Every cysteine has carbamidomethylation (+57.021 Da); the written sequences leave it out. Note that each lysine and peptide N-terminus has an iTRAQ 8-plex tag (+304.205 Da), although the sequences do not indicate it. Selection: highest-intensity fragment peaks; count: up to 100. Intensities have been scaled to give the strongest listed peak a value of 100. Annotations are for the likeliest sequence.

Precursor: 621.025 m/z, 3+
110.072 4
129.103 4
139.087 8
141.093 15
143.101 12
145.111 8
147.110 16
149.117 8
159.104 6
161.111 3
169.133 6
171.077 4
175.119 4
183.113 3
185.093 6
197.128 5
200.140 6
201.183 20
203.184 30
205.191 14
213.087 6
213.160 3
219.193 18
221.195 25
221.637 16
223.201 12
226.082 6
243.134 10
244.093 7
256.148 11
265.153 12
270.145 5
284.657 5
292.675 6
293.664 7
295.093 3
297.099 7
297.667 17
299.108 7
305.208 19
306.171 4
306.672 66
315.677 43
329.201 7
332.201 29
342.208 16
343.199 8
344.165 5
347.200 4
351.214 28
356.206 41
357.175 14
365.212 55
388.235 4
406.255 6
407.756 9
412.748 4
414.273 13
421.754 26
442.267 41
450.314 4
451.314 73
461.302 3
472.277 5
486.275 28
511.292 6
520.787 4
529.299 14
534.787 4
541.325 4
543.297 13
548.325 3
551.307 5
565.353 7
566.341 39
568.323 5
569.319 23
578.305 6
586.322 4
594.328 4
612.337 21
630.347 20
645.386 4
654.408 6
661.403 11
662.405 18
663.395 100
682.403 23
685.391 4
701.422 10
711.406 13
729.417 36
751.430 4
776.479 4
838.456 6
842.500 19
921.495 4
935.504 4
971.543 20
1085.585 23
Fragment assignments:
mz,ion
110.072,imm H
185.093,internal-PD-CO
213.087,internal-PD
213.160,internal-VL
221.637,b_1++
226.082,internal-EN-H2O
243.134,internal-LE
244.093,internal-EN
256.148,b_2-H2O++
265.153,b_2++
306.672,b_3-H2O++
315.677,b_3++
332.201,y_3++
356.206,b_4-H2O++
357.175,internal-LEN
365.212,b_4++
412.748,b_5-H2O++
414.273,a_1
421.754,b_5++
442.267,b_1
451.314,y_1
486.275,b_6++
511.292,b_2-H2O
529.299,b_2
534.787,b_7-NH3++
543.297,b_7++
548.325,y_2-H2O
566.341,y_2
612.337,b_3-H2O
630.347,b_3
645.386,y_3-H2O
663.395,y_3
701.422,a_4
711.406,b_4-H2O
729.417,b_4
776.479,y_4
842.500,b_5
971.543,b_6
1085.585,b_7
Possible identities:
  HSTVLENLPDK (confidence 99%)
Formula: C68[13C]14H137N21[15N]2O25; Matched intensity: 61%; Backbone bonds with an ion: 10 of 10; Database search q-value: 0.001; Residues the ladder does not order: none

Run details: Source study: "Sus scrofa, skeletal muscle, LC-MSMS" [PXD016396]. The sample derives from Sus scrofa domesticus. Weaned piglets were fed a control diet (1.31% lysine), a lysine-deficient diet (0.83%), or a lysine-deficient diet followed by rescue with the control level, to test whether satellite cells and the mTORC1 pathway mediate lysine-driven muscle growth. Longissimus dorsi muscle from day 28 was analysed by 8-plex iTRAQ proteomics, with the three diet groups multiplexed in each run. The proteins underwent trypsin digestion. Acquired on Orbitrap Fusion with HCD.